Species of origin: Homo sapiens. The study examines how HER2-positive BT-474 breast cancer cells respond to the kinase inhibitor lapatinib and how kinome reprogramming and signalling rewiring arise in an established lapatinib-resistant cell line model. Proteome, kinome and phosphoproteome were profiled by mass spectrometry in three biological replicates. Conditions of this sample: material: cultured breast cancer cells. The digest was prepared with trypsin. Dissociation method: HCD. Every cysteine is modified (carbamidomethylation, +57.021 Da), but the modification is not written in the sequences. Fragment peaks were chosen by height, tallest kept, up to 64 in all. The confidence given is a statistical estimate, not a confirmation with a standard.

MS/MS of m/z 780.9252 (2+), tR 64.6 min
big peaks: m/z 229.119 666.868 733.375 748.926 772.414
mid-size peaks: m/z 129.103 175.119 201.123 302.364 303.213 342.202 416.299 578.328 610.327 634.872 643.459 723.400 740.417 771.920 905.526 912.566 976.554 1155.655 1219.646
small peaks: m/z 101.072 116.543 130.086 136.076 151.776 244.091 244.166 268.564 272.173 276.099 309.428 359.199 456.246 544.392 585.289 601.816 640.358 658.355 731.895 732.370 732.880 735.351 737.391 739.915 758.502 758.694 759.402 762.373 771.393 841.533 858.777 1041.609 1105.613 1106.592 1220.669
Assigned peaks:
175.12: y1
201.12: a2
229.12: b2
244.09: internal-NE
303.21: y2
342.20: b3
416.30: y3
456.25: b4
544.39: y4
578.33: y10-CH4SO^2+
585.29: b5
601.82: y10-NH3^2+
610.33: y10^2+
634.87: y11-CH4SO^2+
643.46: y5
658.36: y11-NH3^2+
666.87: y11^2+
748.93: precursor-CH4SO^2+
771.92: precursor-H2O^2+
772.41: precursor-NH3^2+
905.53: y7
912.57: y8-CH4SO
976.55: y8
1041.61: y9-CH4SO
1105.61: y9
1155.66: y10-CH4SO
1219.65: y10
Proposed sequence: DLINEAM[+15.9949]DVKLKR
Confidence in the match: almost certain
Could also be: none found
Elemental formula: C66H117N19O22S | Theoretical neutral mass: 1559.8341 Da | Intensity explained: 70% | Taxon: Homo sapiens | Residues whose order the peaks leave open: D1-L2, M7-D8